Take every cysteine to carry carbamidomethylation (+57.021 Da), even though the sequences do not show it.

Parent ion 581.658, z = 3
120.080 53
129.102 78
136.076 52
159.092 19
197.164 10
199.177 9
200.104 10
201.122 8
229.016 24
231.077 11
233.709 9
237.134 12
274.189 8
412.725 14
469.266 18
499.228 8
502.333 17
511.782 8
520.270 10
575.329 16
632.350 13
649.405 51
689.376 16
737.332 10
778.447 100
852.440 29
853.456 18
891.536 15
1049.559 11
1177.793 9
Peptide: KKGNFNYIEFTRIL
Est. probability: 0.99
Mods: none
Chemical formula: C82H127N21O21
Explained intensity: 64%
Cleavages seen: 7 of 13
Peak labels: y6 (778.45), b2(2+) (129.10), imm. F (120.08), imm. Y (136.08), y5 (649.41), b7 (852.44), y4 (502.33), b6 (689.38), b5 (575.33), y7 (891.54)

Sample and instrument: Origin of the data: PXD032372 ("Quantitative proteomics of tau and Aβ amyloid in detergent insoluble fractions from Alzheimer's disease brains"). The sample originates from Homo sapiens. Sarkosyl-insoluble pellets from frontal cortex of Alzheimer's disease brains were analysed by quantitative proteomics to measure amyloid-beta and tau peptides and their modifications. All runs are from AD brains; there is no control group. Sample conditions: material: frontal cortex; clinical group: Alzheimer's disease. The protein sample was treated with Lys-N for digestion. Instrument = Orbitrap Eclipse; fragmentation = HCD.